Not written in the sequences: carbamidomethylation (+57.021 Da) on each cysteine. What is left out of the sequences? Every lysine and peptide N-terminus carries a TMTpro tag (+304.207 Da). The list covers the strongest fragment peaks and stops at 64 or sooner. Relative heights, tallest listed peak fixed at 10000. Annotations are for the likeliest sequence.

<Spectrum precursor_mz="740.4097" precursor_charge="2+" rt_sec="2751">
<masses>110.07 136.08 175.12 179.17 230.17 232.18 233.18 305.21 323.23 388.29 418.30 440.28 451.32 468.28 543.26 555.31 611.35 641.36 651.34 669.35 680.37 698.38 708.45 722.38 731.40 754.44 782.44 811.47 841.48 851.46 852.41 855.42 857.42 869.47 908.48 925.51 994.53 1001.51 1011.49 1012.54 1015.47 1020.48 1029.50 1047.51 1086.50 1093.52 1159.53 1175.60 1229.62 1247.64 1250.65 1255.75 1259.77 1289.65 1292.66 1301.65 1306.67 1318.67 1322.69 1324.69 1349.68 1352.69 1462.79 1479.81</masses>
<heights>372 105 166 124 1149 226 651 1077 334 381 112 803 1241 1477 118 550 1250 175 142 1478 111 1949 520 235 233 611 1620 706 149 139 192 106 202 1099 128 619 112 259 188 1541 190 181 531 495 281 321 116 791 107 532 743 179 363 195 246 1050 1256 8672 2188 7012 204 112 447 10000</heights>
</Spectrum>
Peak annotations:
451.32	y1
611.35	y2
698.38	y3
811.47	y4
925.51	y5
1012.54	y6
468.28	b1
555.31	b2
669.35	b3
782.44	b4
869.47	b5
1029.50	b6
680.37	y3-H2O
908.48	y5-NH3
994.53	y6-H2O
651.34	b3-H2O
851.46	b5-H2O
1011.49	b6-H2O
440.28	a1
641.36	a3
754.44	a4
841.48	a5
1001.51	a6
731.40	parent-H2O++
1479.81	parent
136.08	Imm-Y
305.21	cleaved tag
Peptide: YSNLSCK, firm, 99%
Modified residues: only the fixed ones; Molecular formula: C52[13C]14H108N12[15N]4O19S; Cleavages seen: 6 of 6; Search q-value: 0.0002; Stretches of unproven order: none

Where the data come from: The sample derives from Rattus norvegicus. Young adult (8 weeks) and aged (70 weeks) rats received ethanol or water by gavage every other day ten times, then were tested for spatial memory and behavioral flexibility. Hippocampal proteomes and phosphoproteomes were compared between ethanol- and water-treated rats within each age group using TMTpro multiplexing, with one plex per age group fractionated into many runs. Sample details: material: hippocampus; time: young adult (8 weeks old at start); tmt mix: ethanol gavage and water gavage rats; fraction: 10. Proteins were subjected to digestion with trypsin. Instrument of acquisition: Q Exactive HF.